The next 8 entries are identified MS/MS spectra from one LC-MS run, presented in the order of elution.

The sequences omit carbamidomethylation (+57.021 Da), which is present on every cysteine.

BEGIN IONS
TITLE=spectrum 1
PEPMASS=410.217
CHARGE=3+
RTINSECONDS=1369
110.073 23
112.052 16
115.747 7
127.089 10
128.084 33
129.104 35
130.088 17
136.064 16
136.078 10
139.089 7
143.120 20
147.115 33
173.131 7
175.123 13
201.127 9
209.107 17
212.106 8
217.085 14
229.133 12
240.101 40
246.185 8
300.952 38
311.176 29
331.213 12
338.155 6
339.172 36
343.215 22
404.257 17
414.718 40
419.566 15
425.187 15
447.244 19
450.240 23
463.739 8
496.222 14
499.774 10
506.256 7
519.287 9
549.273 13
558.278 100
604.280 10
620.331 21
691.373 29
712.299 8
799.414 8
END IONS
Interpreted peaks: 147.115 y1, 246.185 y2, 404.257 y4, 519.287 y5, 620.331 y6, 691.373 y7, 414.718 y8 2+, 450.240 y9 2+, 558.278 y11 2+, 201.127 b2, 129.104 y1-H2O, 130.088 y1-NH3, 549.273 y11-H2O 2+, 173.131 a2, 209.107 internal AH, 217.085 internal SE, 425.187 internal SEAH, 110.073 imm H
Proposed peptide: ISEAHATN[+0.9840]GTVK
Assignment confidence: 99%
Molecular formula: C51H85N15O20
Cleavages seen: 10 of 11
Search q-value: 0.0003
Taxon: Carnobacterium divergens

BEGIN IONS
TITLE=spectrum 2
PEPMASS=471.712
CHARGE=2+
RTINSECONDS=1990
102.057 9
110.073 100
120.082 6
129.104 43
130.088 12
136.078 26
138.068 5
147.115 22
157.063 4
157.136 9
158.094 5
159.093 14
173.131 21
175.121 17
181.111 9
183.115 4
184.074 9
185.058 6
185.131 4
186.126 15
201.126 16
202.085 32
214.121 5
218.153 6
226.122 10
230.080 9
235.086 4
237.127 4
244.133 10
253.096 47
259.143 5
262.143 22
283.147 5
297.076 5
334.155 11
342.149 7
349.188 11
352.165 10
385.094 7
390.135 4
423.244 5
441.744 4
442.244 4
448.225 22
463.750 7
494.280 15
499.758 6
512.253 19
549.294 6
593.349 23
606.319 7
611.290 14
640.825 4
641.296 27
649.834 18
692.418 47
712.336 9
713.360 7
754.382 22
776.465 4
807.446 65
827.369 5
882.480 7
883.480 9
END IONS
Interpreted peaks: 147.115 y1, 262.143 y2, 448.225 y3, 611.290 y4, 712.336 y5, 827.369 y6, 230.080 b2, 129.104 y1-H2O, 130.088 y1-NH3, 244.133 y2-H2O, 202.085 a2, 136.078 imm Y, 159.093 imm W
Proposed peptide: NDTYWDK as its M+1 isotope
Assignment confidence: 99%
Molecular formula: C42H56N10O15
Cleavages seen: 6 of 6
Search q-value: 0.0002

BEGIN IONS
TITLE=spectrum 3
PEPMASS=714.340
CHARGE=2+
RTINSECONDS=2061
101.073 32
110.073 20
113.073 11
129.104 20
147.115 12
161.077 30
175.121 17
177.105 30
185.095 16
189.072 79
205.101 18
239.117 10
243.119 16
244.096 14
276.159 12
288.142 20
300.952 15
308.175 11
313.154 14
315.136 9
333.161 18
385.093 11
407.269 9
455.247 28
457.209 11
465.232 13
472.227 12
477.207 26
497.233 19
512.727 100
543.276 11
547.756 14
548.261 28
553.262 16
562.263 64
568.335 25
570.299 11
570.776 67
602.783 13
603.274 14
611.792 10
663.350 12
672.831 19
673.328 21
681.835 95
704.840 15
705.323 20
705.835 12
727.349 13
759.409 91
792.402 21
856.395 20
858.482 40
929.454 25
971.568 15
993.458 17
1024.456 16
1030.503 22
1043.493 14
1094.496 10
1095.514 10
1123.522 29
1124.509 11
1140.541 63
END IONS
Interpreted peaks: 175.121 y1, 727.349 y5, 856.395 y6, 993.458 y7, 497.233 y7 2+, 1094.496 y8, 547.756 y8 2+, 611.792 y9 2+, 205.101 b2, 333.161 b3, 663.350 y5-CH4SO, 792.402 y6-CH4SO, 929.454 y7-CH4SO, 465.232 y7-CH4SO 2+, 1030.503 y8-CH4SO, 602.783 y9-H2O 2+, 603.274 y9-NH3 2+, 553.262 b5-H2O, 177.105 a2, 681.835 prec-CH4SO 2+, 705.323 prec-NH3 2+, 101.073 imm Q, 110.073 imm H, 548.261 y8 2+ isotope
Proposed peptide: GFQTHEEYLM[+15.9949]R as its M+1 isotope
Assignment confidence: 99%
Molecular formula: C62H91N17O20S
Cleavages seen: 6 of 10
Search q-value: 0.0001

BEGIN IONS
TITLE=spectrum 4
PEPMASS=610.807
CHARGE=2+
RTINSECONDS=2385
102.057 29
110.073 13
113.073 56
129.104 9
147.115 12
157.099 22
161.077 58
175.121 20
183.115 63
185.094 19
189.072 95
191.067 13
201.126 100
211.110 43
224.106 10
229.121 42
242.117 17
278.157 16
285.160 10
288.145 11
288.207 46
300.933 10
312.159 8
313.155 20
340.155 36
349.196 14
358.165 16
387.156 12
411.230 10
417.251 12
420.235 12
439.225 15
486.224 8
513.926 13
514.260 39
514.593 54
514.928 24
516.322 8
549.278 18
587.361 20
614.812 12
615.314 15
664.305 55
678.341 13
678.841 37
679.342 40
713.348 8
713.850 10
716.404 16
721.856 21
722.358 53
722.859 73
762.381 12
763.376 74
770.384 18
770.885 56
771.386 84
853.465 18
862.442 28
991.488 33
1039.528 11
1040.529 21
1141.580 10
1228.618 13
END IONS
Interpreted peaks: 147.115 y1, 278.157 y2, 349.196 y3, 420.235 y4, 549.278 y5, 664.305 y6, 763.376 y7, 862.442 y8, 991.488 y9, 229.121 b2, 358.165 b3, 129.104 y1-H2O, 211.110 b2-H2O, 340.155 b3-H2O, 439.225 b4-H2O, 102.057 a1, 201.126 a2, 387.156 internal DEAA
Proposed peptide: EVEVVDEAAMK as its M+1 isotope
Assignment confidence: 99%
Molecular formula: C51H86N12O20S
Cleavages seen: 9 of 10
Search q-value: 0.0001
Taxon: Carnobacterium divergens

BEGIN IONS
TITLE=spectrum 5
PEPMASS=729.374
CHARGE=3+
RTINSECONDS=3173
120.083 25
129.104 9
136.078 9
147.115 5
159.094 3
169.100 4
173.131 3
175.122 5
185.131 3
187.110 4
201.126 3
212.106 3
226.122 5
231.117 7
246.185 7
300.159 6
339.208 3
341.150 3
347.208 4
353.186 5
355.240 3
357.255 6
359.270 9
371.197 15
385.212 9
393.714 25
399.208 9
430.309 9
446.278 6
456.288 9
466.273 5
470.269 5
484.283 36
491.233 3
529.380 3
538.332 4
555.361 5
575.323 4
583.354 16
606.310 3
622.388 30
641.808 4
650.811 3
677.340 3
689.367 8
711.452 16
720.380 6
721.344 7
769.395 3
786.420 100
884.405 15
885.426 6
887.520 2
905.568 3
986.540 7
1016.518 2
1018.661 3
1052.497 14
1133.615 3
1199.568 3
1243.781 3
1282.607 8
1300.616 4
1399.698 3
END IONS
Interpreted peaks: 175.122 y1, 347.208 y3, 446.278 y4, 575.323 y5, 689.367 y6, 786.420 y7, 393.714 y7 2+, 986.540 y9, 1133.615 y10, 606.310 b5, 721.344 b6, 884.405 b7, 491.233 b8 2+, 1052.497 b9, 1199.568 b10, 1300.616 b11, 650.811 b11 2+, 1399.698 b12, 769.395 y7-NH3, 1282.607 b11-H2O, 641.808 b11-H2O 2+, 169.100 internal PA, 173.131 internal TV-CO, 201.126 internal TV, 212.106 internal PN, 300.159 internal EVA, 341.150 internal PNE, 120.083 imm F, 136.078 imm Y, 159.094 imm W
Proposed peptide: KAYGWDYPAFTVPNEVATR as its M+1 isotope
Assignment confidence: 99%
Molecular formula: C102H145N25O29
Cleavages seen: 13 of 18
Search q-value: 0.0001
Taxon: Carnobacterium divergens

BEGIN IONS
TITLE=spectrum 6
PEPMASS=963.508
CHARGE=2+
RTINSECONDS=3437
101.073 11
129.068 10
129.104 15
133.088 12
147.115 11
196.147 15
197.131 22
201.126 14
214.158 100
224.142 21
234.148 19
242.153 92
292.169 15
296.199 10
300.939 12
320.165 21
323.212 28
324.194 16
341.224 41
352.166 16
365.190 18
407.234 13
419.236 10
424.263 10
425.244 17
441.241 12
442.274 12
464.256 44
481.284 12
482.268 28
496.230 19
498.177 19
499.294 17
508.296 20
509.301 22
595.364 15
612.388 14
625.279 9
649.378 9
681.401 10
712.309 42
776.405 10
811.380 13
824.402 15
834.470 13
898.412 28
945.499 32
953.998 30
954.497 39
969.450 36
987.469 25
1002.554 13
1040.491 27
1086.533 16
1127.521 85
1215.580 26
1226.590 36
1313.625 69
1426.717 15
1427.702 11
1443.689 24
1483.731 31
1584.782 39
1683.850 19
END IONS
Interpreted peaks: 147.115 y1, 234.148 y2, 365.190 y3, 496.230 y4, 625.279 y5, 712.309 y6, 811.380 y7, 898.412 y8, 969.450 y9, 1040.491 y10, 1127.521 y11, 1226.590 y12, 1313.625 y13, 1426.717 y14, 1483.731 y15, 1584.782 y16, 1683.850 y17, 242.153 b2, 341.224 b3, 442.274 b4, 499.294 b5, 129.104 y1-H2O, 224.142 b2-H2O, 323.212 b3-H2O, 324.194 b3-NH3, 424.263 b4-H2O, 425.244 b4-NH3, 481.284 b5-H2O, 482.268 b5-NH3, 681.401 b7-H2O, 101.073 a1, 214.158 a2, 953.998 prec-H2O 2+, 954.497 prec-NH3 2+, 201.126 internal VT
Proposed peptide: QIVTGLSVSAASVSEMMSK as its M+1 isotope
Assignment confidence: 99%
Molecular formula: C80H141N21O29S2
Cleavages seen: 17 of 18
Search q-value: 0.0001

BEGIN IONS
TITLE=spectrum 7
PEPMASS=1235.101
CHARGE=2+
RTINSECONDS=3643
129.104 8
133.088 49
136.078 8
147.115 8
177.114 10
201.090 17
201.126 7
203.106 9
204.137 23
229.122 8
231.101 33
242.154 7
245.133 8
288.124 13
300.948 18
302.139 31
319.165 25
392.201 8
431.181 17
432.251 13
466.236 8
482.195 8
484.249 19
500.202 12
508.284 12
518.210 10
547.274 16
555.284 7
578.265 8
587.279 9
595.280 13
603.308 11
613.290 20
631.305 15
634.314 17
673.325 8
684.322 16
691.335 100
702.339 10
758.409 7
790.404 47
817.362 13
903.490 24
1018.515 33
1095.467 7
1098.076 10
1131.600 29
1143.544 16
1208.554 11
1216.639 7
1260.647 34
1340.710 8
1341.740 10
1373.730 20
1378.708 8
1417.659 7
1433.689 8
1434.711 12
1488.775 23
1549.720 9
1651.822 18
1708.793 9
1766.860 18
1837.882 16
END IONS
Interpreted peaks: 147.115 y1, 204.137 y2, 319.165 y3, 432.251 y4, 547.274 y5, 634.314 y6, 691.335 y7, 790.404 y8, 903.490 y9, 1018.515 y10, 1131.600 y11, 1260.647 y12, 1373.730 y13, 1488.775 y14, 1651.822 y15, 1766.860 y16, 1837.882 y17, 231.101 b2, 302.139 b3, 431.181 b4, 518.210 b5, 631.305 b6, 702.339 b7, 817.362 b8, 1095.467 b10, 1208.554 b11, 129.104 y1-H2O, 673.325 y7-H2O, 500.202 b5-H2O, 613.290 b6-H2O, 684.322 b7-H2O, 203.106 a2, 603.308 a6, 201.090 internal EA, 201.126 internal SL, 229.122 internal DI, 288.124 internal AES, 136.078 imm Y
Proposed peptide: TEAESLADYDIELDIVGSDIDGK as its M+1 isotope
Assignment confidence: 99%
Molecular formula: C105H166N24O44
Cleavages seen: 21 of 22
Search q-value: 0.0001
Taxon: Carnobacterium divergens

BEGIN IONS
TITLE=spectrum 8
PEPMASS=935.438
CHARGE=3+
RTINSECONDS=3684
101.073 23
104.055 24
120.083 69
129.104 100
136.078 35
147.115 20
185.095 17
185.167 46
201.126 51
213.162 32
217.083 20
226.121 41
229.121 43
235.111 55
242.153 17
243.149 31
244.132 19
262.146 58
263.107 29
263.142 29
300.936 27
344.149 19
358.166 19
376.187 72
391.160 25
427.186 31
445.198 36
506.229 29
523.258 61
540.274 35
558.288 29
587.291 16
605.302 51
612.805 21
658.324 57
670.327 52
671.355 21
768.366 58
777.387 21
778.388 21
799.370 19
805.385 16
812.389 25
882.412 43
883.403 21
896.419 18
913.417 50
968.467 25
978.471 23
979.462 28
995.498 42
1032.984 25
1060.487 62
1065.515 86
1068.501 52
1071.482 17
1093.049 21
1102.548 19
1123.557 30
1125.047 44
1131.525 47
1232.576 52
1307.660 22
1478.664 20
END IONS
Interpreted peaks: 262.146 y2, 376.187 y3, 523.258 y4, 670.327 y5, 799.370 y6, 913.417 y7, 1060.487 y8, 1131.525 y9, 1232.576 y10, 263.107 b2, 506.229 b4, 605.302 b5, 768.366 b6, 882.412 b7, 995.498 b8, 1123.557 b9, 612.805 b10 2+, 244.132 y2-H2O, 587.291 b5-H2O, 978.471 b8-NH3, 235.111 a2, 217.083 internal TD, 242.153 internal LQ, 243.149 internal NK, 263.142 internal VY, 101.073 imm Q, 104.055 imm M, 120.083 imm F, 136.078 imm Y
Proposed peptide: DFDKVYNLQTTDMTAFNEFFNKD as its M+1 isotope
Assignment confidence: 99%
Molecular formula: C126H179N29O42S
Cleavages seen: 17 of 22
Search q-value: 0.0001
Taxon: Carnobacterium divergens

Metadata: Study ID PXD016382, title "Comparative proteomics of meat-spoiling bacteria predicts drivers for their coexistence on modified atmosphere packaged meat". Conditions of this sample: material: bacterial cells; medium: meat simulation medium; time: exponential growth phase. Protease used: trypsin. These are HCD spectra acquired on Q Exactive HF-X.